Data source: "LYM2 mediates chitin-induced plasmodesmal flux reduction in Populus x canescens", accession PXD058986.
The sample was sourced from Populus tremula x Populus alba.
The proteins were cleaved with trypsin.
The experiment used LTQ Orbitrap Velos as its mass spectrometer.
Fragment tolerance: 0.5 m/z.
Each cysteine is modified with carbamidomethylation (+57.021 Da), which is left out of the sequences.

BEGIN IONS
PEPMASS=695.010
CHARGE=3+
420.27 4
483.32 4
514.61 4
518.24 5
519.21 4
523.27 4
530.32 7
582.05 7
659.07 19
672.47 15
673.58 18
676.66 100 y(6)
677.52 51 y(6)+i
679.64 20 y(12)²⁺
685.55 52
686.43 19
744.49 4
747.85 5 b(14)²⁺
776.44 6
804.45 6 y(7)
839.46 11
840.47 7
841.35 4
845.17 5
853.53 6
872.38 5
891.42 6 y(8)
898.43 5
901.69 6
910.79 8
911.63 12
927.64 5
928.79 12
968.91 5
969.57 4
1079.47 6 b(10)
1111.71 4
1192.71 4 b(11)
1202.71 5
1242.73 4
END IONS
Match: AAASTYCQLLISQSDNNVK (high)
Intensity explained: 41%